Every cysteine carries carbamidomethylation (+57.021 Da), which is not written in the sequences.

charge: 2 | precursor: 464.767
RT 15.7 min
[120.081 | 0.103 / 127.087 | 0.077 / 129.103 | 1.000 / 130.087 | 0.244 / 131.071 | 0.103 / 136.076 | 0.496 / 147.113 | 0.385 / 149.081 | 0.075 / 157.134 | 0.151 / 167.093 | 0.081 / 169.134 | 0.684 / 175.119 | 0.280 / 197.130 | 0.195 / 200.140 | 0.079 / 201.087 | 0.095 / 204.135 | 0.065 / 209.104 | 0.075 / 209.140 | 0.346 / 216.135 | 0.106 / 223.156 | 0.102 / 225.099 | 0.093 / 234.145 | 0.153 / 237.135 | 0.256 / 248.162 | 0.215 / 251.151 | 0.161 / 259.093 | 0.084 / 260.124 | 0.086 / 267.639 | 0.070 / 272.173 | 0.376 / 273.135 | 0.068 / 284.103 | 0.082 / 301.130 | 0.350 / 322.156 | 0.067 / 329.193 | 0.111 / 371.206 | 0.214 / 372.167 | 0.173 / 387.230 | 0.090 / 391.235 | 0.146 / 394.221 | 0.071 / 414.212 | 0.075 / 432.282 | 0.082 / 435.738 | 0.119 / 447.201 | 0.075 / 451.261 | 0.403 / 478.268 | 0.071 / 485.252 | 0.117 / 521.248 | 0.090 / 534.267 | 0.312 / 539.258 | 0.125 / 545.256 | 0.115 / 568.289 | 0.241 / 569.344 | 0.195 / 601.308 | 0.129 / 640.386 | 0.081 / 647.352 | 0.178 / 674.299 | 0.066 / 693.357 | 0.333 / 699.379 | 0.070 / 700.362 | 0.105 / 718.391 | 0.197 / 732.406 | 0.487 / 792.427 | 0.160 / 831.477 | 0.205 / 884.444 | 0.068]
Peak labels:
147.11  y1
248.16  y2
432.28  y4
569.34  y5
732.41  y6
831.48  y7
197.13  b2
568.29  b5
129.10  y1-H2O
130.09  y1-NH3
169.13  a2
372.17  internal-YHA
485.25  internal-YHAI
136.08  immonium Y
Sequence: PVYHAITK
Confidence: high, 90%
Elemental formula: C44H69N11O11; Matched intensity: 40%; Observed mass: 927.519 Da

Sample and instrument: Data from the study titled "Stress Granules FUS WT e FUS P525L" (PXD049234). In terms of species, the sample is from Homo sapiens. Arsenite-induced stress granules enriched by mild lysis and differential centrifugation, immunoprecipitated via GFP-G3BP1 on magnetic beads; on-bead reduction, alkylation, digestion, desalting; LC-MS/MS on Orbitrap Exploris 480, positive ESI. Recorded for this sample: material: stress granule immunoprecipitate; genotype: FUS wild type; treatment: anti-GFP pull-down (GFP-G3BP1); stress: sodium arsenite 0.5 mM. Digestion enzyme: trypsin. The instrument in this experiment was Orbitrap Exploris 480; ions were fragmented by HCD.